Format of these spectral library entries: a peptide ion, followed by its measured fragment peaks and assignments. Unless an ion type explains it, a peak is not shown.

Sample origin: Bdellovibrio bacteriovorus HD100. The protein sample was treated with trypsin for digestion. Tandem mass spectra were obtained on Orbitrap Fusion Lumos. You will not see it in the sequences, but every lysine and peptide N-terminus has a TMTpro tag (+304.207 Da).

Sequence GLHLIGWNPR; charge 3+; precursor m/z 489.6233
475.319;1.000 [b2] 629.314;0.609 [y5] 306.693;0.577 [b3++] 742.398;0.563 [y6]
110.071;0.466 [immonium H] 362.235;0.254 [b1] 612.378;0.216 [b3] 855.481;0.207 [y7]
447.325;0.168 [a2] 255.145;0.155 [y2-NH3] 305.213;0.091 [whole tag] 272.171;0.089 [y2]
584.383;0.087 [a3] 369.188;0.064 [y3-NH3] 572.292;0.053 [y4] 251.149;0.033 [internal LH]
223.154;0.030 [internal LH-CO] 386.216;0.029 [y3] 244.108;0.023 [internal GW]
Assignment confidence: 99%

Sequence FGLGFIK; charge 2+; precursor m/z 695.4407
451.319;1.000 [y1] 826.476;0.724 [b5] 452.282;0.592 [b1] 768.492;0.554 [y4]
939.559;0.526 [b6] 938.596;0.449 [y6] 564.402;0.427 [y2] 622.387;0.411 [b3]
679.408;0.364 [b4] 305.214;0.344 [whole tag] 509.302;0.337 [b2] 424.287;0.299 [a1]
798.482;0.262 [a5] 594.392;0.218 [a3] 711.472;0.192 [y3] 881.575;0.134 [y5]
911.563;0.096 [a6] 686.436;0.053 [prec-H2O++] 375.201;0.049 [internal GLGF]
Assignment confidence: 99%